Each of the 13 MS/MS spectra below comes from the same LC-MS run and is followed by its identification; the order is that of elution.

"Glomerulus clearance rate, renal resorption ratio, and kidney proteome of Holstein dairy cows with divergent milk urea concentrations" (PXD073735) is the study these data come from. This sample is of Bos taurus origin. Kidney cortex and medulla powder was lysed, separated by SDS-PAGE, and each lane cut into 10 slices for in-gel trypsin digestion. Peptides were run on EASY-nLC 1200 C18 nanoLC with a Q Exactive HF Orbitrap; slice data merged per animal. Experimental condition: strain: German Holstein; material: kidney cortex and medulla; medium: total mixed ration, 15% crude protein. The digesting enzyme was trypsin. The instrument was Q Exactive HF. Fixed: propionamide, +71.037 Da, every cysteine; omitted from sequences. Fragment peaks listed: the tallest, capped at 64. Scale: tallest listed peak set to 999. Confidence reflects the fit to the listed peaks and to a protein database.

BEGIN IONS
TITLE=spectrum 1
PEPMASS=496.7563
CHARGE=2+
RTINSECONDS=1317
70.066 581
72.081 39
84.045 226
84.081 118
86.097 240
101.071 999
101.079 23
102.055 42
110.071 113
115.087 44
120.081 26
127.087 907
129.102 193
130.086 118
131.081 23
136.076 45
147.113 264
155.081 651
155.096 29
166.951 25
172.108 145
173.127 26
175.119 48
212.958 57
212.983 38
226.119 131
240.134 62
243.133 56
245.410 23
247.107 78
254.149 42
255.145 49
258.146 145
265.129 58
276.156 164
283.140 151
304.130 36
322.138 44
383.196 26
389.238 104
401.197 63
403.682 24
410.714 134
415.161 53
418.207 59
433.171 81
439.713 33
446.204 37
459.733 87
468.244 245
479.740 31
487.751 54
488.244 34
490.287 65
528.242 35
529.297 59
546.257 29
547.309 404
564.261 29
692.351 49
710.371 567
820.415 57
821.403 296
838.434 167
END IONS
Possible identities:
1. GPQYGTLEK | very strong, 99%
Monoisotopic mass: 991.4975 Da; Intensity explained: 85%; Bond coverage: 8 of 8; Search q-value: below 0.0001
Marked peaks: 147.113: y1+ | 276.156: y2+ | 389.238: y3+ | 490.287: y4+ | 547.309: y5+ | 710.371: y6+ | 838.434: y7+ | 468.244: y8++ | 155.081: b2+ | 283.140: b3+ | 446.204: b4+ | 129.102: y1-H2O+ | 130.086: y1-NH3+ | 258.146: y2-H2O+ | 529.297: y5-H2O+ | 820.415: y7-H2O+ | 821.403: y7-NH3+ | 410.714: y7-H2O++ | 459.733: y8-NH3++ | 265.129: b3-H2O+ | 127.087: a2+ | 255.145: a3+ | 418.207: a4+ | 487.751: p-H2O++ | 488.244: p-NH3++ | 226.119: PQ internal | 243.133: LE internal | 304.130: YGT-H2O internal | 322.138: YGT internal | 70.066: imm P | 84.045: imm E-H2O | 84.081: imm K-NH3 | 86.097: imm L/I | 101.071: imm Q | 102.055: imm E | 136.076: imm Y

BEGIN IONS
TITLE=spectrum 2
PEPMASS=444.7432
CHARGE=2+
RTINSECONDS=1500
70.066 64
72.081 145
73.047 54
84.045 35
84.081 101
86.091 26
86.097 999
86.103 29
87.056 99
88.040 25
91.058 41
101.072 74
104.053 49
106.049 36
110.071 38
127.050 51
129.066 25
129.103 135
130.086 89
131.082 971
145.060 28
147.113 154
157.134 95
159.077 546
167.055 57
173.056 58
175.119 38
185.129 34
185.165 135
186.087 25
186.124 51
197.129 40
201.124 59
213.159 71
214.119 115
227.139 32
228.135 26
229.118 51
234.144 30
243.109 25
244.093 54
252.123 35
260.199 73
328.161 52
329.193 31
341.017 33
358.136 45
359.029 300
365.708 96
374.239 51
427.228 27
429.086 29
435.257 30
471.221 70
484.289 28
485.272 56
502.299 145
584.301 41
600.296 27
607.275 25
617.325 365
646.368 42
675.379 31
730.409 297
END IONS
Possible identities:
1. SALDQNLK | very strong, 99%
Monoisotopic mass: 887.4712 Da; Intensity explained: 72%; Bond coverage: 6 of 7; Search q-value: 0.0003
Marked peaks: 147.113: y1+ | 260.199: y2+ | 374.239: y3+ | 502.299: y4+ | 617.325: y5+ | 730.409: y6+ | 365.708: y6++ | 159.077: b2+ | 129.103: y1-H2O+ | 130.086: y1-NH3+ | 484.289: y4-H2O+ | 485.272: y4-NH3+ | 600.296: y5-NH3+ | 131.082: a2+ | 157.134: AL-CO internal | 185.129: AL internal | 201.124: LD-CO internal | 228.135: NL internal | 229.118: LD internal | 243.109: QN internal | 244.093: DQ internal | 358.136: DQN internal | 471.221: LDQN internal | 84.045: imm Q-NH3 | 84.081: imm K-NH3 | 86.097: imm L/I | 87.056: imm N | 88.040: imm D | 101.072: imm Q

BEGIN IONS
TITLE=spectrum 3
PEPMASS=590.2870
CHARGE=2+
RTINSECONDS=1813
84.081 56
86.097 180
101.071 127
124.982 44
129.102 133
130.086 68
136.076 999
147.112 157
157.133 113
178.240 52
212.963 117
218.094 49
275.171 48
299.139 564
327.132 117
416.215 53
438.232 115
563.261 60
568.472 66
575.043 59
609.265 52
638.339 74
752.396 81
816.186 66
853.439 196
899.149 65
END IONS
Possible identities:
1. YYTNSLYQK | very strong, 99%
Monoisotopic mass: 1178.5608 Da; Intensity explained: 80%; Bond coverage: 6 of 8; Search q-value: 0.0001
Marked peaks: 147.112: y1+ | 275.171: y2+ | 438.232: y3+ | 638.339: y5+ | 752.396: y6+ | 853.439: y7+ | 327.132: b2+ | 129.102: y1-H2O+ | 130.086: y1-NH3+ | 299.139: a2+ | 416.215: TNSL internal | 84.081: imm K-NH3 | 86.097: imm L/I | 101.071: imm Q | 136.076: imm Y

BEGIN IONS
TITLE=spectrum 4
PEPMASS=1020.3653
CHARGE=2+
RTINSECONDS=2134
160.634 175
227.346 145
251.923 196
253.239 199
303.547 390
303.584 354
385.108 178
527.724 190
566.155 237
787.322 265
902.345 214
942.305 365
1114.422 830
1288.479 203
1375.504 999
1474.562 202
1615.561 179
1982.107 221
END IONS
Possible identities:
1. CDM[+15.9949]EVSCPDDYTCCR | strong, 90%
Monoisotopic mass: 2038.7199 Da; Intensity explained: 53%; Bond coverage: 6 of 14; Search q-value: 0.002
Marked peaks: 787.322: y5+ | 902.345: y6+ | 1114.422: y8+ | 1288.479: y9+ | 1375.504: y10+ | 1474.562: y11+ | 566.155: b4+

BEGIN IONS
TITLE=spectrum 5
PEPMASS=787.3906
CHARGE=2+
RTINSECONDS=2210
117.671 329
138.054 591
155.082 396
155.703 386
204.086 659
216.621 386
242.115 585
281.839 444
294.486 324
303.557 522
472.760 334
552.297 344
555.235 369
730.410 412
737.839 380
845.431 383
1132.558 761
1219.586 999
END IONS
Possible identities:
1. GPSLSGTEDGAQEVVK | strong, 90%
Monoisotopic mass: 1572.7631 Da; Intensity explained: 41%; Bond coverage: 6 of 15; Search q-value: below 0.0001
Marked peaks: 730.410: y7+ | 845.431: y8+ | 1132.558: y11+ | 1219.586: y12+ | 155.082: b2+ | 242.115: b3+

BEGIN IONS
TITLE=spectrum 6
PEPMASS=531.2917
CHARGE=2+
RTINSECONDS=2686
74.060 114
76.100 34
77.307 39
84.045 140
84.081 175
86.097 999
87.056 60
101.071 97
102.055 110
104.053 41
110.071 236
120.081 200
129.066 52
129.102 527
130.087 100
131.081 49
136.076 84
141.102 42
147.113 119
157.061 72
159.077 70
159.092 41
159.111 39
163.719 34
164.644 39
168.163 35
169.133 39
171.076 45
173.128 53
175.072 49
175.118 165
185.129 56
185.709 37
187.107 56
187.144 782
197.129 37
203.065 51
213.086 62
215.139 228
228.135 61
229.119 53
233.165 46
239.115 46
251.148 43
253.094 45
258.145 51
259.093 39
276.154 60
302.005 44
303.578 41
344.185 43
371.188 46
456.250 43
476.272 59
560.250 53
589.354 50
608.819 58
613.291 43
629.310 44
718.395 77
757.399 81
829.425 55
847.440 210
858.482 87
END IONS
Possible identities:
1. TLEELSIEK | very strong, 99%
Monoisotopic mass: 1060.5652 Da; Intensity explained: 59%; Bond coverage: 6 of 8; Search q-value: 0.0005
Marked peaks: 147.113: y1+ | 276.154: y2+ | 476.272: y4+ | 589.354: y5+ | 718.395: y6+ | 847.440: y7+ | 215.139: b2+ | 344.185: b3+ | 129.102: y1-H2O+ | 130.087: y1-NH3+ | 258.145: y2-H2O+ | 829.425: y7-H2O+ | 197.129: b2-H2O+ | 74.060: a1+ | 187.144: a2+ | 259.093: EE internal | 84.045: imm E-H2O | 84.081: imm K-NH3 | 86.097: imm L/I | 102.055: imm E

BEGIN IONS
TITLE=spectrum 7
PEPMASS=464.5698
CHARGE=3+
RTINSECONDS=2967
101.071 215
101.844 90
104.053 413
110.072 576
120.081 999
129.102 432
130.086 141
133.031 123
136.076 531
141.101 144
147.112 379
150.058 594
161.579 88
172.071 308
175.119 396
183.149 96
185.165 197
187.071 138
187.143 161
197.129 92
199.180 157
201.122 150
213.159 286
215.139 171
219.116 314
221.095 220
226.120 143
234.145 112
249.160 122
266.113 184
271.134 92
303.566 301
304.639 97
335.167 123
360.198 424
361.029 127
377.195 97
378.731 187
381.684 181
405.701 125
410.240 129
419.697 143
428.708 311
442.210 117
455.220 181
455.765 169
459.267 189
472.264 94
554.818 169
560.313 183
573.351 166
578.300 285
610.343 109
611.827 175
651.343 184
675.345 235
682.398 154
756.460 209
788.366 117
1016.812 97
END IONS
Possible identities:
1. GNVTTIMDTVGQR | very strong, 99%
Monoisotopic mass: 1390.6875 Da; Intensity explained: 20%; Bond coverage: 6 of 12; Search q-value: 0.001
Marked peaks: 175.119: y1+ | 360.198: y3+ | 459.267: y4+ | 560.313: y5+ | 675.345: y6+ | 172.071: b2+ | 788.366: y7-H2O+ | 455.220: b5-H2O+ | 101.071: imm Q | 104.053: imm M

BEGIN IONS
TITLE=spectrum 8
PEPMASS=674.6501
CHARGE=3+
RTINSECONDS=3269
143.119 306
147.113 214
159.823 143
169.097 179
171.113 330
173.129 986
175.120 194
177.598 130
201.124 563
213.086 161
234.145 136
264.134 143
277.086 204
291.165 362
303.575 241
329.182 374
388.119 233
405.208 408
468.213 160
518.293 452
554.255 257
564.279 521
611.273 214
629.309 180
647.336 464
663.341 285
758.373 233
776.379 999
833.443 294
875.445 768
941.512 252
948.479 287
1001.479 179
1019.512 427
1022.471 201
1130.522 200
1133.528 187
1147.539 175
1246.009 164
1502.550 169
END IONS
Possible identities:
1. VAGTGEGGLEEM[+15.9949]VEELNSGK | very strong, 99%
Monoisotopic mass: 2020.9259 Da; Intensity explained: 45%; Bond coverage: 9 of 19; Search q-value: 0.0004
Marked peaks: 147.113: y1+ | 291.165: y3+ | 405.208: y4+ | 518.293: y5+ | 647.336: y6+ | 776.379: y7+ | 875.445: y8+ | 171.113: b2+ | 329.182: b4+ | 758.373: y7-H2O+ | 554.255: b7-H2O+ | 611.273: b8-H2O+ | 143.119: a2+ | 277.086: EM[+15.9949] internal
Looks chimeric with: SIQADGLVWGSSK, 2+, precursor 674.35. Ions: 201.124: b2+ | 234.145: y2+ | 564.279: y5+ | 663.341: y6+ | 948.479: y9+ | 1019.512: y10+

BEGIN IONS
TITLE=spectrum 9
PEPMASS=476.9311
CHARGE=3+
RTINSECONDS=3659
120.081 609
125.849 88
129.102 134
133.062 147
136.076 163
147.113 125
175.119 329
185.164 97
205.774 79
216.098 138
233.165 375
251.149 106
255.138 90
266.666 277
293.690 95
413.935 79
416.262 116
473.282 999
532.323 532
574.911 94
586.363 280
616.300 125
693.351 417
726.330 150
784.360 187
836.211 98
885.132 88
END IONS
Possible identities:
1. SQAETVAGVLGAVAR | strong, 90%
Monoisotopic mass: 1427.7732 Da; Intensity explained: 37%; Bond coverage: 6 of 14; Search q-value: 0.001
Marked peaks: 175.119: y1+ | 416.262: y4+ | 473.282: y5+ | 586.363: y6+ | 293.690: y6++ | 216.098: b2+ | 616.300: b6+ | 726.330: b8-H2O+

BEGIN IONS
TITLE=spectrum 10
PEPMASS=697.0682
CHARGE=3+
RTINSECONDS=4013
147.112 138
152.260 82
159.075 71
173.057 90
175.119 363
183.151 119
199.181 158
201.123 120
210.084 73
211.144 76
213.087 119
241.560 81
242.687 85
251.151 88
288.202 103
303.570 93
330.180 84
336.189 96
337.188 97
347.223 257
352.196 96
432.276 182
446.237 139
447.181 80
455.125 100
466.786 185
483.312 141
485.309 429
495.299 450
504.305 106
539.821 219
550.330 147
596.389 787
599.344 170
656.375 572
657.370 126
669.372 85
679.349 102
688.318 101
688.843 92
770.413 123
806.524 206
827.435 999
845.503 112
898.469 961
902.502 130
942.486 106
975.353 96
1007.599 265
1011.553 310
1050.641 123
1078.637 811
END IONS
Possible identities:
1. RINVLPLGSGAIAGNPLGVDR | very strong, 99%
Monoisotopic mass: 2088.1804 Da; Intensity explained: 68%; Bond coverage: 13 of 20; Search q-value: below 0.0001
Marked peaks: 175.119: y1+ | 446.237: y4+ | 656.375: y6+ | 770.413: y7+ | 827.435: y8+ | 898.469: y9+ | 1011.553: y10+ | 483.312: b4+ | 596.389: b5+ | 347.223: b6++ | 806.524: b7+ | 432.276: b8++ | 1007.599: b10+ | 504.305: b10++ | 1078.637: b11+ | 539.821: b11++ | 466.786: b9-H2O++ | 495.299: b10-H2O++ | 1050.641: a11+ | 183.151: LP-CO internal | 211.144: LP internal

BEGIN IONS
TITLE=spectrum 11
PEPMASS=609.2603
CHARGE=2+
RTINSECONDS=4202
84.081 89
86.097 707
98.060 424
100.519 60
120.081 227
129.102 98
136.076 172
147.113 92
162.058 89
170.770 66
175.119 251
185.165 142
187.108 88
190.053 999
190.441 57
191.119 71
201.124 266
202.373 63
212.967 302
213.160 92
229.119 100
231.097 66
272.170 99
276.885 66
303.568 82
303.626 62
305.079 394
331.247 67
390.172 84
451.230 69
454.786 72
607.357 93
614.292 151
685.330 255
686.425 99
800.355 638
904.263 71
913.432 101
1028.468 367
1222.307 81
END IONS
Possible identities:
1. [+42.0106]-M[+15.9949]DIDAYFER | very strong, 99%
Monoisotopic mass: 1216.5070 Da; Intensity explained: 66%; Bond coverage: 7 of 8; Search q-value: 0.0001
Marked peaks: 175.119: y1+ | 451.230: y3+ | 614.292: y4+ | 685.330: y5+ | 800.355: y6+ | 913.432: y7+ | 1028.468: y8+ | 190.053: b1+ | 305.079: b2+ | 162.058: a1+ | 390.172: a3+ | 201.124: DI-CO internal | 229.119: DI internal | 86.097: imm L/I | 120.081: imm F | 136.076: imm Y

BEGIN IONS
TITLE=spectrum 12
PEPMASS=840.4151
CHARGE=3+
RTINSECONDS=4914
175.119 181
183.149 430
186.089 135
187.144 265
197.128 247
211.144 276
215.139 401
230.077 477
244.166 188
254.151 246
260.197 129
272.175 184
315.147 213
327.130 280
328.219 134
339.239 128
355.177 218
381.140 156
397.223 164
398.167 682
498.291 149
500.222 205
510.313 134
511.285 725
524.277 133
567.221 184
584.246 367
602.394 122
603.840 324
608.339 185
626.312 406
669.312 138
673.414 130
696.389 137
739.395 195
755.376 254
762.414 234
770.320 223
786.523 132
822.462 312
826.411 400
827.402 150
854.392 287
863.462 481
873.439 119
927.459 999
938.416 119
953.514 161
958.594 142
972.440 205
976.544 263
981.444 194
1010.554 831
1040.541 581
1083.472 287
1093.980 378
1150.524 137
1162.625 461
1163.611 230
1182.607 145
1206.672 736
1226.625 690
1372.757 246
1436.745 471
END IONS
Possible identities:
1. DNPAWWQGQPIWLTAM[+15.9949]YQGLK | strong, 90%
Monoisotopic mass: 2518.2104 Da; Intensity explained: 45%; Bond coverage: 13 of 20; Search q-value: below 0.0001
Marked peaks: 260.197: y2+ | 608.339: y5+ | 755.376: y6+ | 826.411: y7+ | 927.459: y8+ | 1040.541: y9+ | 1226.625: y10+ | 230.077: b2+ | 327.130: b3+ | 398.167: b4+ | 584.246: b5+ | 770.320: b6+ | 1083.472: b9+ | 762.414: y7-CH4SO+ | 863.462: y8-CH4SO+ | 976.544: y9-CH4SO+ | 1162.625: y10-CH4SO+ | 1372.757: y12-CH4SO+ | 381.140: b4-NH3+ | 567.221: b5-NH3+ | 355.177: PAW internal | 397.223: PIW internal | 500.222: WQGQ internal | 669.312: PAWWQ internal

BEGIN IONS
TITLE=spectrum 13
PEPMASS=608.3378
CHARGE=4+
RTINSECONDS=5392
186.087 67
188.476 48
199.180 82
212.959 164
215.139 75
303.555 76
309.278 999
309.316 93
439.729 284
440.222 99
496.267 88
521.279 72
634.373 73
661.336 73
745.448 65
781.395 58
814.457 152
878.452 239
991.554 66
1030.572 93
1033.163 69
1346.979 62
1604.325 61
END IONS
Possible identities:
1. EALQELLSDIIITLPM[+15.9949]LQFAR | strong, 90%
Monoisotopic mass: 2429.3240 Da; Intensity explained: 33%; Bond coverage: 5 of 20; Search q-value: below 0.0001
Marked peaks: 521.279: y4+ | 634.373: y5+ | 781.395: y6+ | 878.452: y7+ | 439.729: y7++ | 991.554: y8+ | 496.267: y8++ | 814.457: y7-CH4SO+